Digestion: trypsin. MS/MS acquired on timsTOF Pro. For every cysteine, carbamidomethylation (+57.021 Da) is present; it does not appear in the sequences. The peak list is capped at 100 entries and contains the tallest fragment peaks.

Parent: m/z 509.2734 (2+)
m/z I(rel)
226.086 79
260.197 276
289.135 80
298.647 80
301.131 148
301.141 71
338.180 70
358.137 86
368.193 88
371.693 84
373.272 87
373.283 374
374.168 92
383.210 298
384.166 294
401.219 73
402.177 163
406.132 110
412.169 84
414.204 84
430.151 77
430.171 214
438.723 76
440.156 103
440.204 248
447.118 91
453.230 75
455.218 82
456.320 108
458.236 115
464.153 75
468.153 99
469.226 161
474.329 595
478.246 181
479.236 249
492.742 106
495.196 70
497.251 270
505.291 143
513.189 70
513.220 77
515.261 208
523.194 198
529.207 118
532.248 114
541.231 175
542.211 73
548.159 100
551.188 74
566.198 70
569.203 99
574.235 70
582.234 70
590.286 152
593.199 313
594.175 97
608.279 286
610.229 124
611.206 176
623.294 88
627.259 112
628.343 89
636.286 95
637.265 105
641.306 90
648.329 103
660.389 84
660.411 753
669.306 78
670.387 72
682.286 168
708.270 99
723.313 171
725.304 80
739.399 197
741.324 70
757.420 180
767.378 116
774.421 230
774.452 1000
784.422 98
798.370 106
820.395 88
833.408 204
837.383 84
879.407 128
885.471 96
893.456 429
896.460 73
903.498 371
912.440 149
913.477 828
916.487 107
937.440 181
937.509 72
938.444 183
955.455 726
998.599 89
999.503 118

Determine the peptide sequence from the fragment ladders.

The precursor is at m/z 509.2734, its charge is 2+, and its neutral mass is 1016.532 Da.

With water plus a proton (19.018) as the starting point, the y ladder from the C-terminus reads:
y2 260.197: +241.179 = a mass that would fit K + L/I
y3 373.283: +113.086 = L/I
y4 474.329: +101.046 = T
y5 660.411: +186.082 = W
y6 774.452: +114.041 = N
y7 903.498: +129.046 = E
Last y ion to MH+: 114.04 = N

Putting the steps together: NENWTL[241.179 Da]. This is not a full sequence. Leu and Ile weigh the same, so both are written L.

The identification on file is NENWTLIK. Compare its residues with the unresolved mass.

Gap 241.179 -> IK (241.179)
Calculated mass 1016.529 Da; observed 1016.532 Da.

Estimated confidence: 0.99
Assigned peaks:
260.197 y2
373.283 y3
474.329 y4
660.411 y5
774.452 y6
903.498 y7
358.137 b3
456.320 y4-H2O
757.420 y6-NH3
226.086 b2-H2O
627.259 b5-H2O
741.324 b6-NH3
383.210 int. WTL-H2O
384.166 int. NWT-H2O
401.219 int. WTL
402.177 int. NWT
430.171 int. ENW
515.261 int. NWTL